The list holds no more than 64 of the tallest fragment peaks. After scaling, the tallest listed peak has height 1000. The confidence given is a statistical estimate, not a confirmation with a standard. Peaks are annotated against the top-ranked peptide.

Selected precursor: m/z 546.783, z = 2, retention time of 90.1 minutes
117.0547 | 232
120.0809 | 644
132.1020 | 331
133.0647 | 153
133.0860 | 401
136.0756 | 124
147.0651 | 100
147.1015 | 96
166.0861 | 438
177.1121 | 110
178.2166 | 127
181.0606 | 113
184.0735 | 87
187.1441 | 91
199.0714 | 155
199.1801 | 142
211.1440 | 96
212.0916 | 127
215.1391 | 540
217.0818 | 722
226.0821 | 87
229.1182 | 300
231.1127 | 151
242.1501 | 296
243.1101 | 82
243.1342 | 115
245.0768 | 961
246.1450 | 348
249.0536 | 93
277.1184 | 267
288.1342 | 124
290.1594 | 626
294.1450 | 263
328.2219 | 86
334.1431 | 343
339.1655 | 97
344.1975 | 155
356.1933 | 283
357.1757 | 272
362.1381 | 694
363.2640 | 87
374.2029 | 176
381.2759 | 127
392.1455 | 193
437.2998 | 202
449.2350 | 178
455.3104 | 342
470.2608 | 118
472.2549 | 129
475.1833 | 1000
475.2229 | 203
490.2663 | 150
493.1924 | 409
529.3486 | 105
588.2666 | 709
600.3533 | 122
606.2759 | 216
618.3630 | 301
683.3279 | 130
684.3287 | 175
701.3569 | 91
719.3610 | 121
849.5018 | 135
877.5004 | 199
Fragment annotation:
- 132.1020: y1 +L
- 246.1450: y2 +N
- 374.2029: y3 +Q
- 245.0768: b2 +DE
- 392.1455: b3 +F
- 493.1924: b4 +T
- 606.2759: b5 +I
- 719.3610: b6 +I
- 229.1182: y2-NH3
- 356.1933: y3-H2O
- 357.1757: y3-NH3
- 470.2608: y4-NH3
- 475.1833: b4-H2O
- 588.2666: b5-H2O
- 701.3569: b6-H2O
- 217.0818: a2
- 187.1441: int TI-CO
- 215.1391: int TI
- 242.1501: int IQ
- 243.1101: int QN
- 277.1184: int EF
- 328.2219: int TII
- 120.0809: immonium F
Best match: DEFTIIQNL, very high, 99%
Modified residues: none; Calculated monoisotopic mass: 1091.5499 Da; Matched intensity: 51%; Backbone bonds with an ion: 7 of 8; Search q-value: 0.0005; Source protein: Complement C1r subcomponent (C1R, P00736); Protein positions: 316-324; Organism: Homo sapiens; Observed mass: 1091.551 Da; Order not shown by the fragments: D1-E2

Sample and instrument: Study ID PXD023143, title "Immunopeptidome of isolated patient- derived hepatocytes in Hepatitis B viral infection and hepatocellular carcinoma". Species: Homo sapiens. Digestion enzyme: none used. Instrument = Orbitrap Fusion Lumos; fragmentation = HCD.